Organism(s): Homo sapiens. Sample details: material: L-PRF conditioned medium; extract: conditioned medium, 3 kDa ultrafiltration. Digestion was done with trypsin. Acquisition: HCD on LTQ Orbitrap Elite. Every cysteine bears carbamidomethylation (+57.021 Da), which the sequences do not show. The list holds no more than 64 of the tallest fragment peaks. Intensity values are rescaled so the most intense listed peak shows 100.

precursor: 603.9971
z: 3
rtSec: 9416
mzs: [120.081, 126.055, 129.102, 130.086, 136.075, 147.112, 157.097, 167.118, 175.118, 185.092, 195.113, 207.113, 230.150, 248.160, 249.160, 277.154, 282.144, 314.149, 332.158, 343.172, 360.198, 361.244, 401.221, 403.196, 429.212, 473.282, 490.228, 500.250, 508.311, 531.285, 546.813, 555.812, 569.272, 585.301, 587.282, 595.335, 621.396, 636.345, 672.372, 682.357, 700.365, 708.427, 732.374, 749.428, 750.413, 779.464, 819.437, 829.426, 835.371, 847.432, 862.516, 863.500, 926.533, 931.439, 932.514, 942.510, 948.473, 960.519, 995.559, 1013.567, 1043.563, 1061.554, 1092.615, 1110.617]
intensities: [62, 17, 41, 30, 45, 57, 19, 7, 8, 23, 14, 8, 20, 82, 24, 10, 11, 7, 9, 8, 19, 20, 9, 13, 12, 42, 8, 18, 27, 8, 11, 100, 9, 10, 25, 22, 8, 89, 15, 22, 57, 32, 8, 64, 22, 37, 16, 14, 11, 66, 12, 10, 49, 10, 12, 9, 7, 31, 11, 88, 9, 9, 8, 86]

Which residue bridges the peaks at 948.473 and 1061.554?
That is a gap of 113.081, so it matches leucine or isoleucine (L/I) (residue mass 113.084).

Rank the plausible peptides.
LYNTLDDLLLYINAR - confident

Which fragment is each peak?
[(636.345, "y5"), (749.428, "y6"), (136.075, "imm(Y)"), (473.282, "y4"), (249.160, "a2"), (360.198, "y3"), (862.516, "y7"), (277.154, "b2"), (931.439, "b8-NH3"), (1061.554, "b9"), (175.118, "y1"), (343.172, "y3-NH3"), (948.473, "b8")]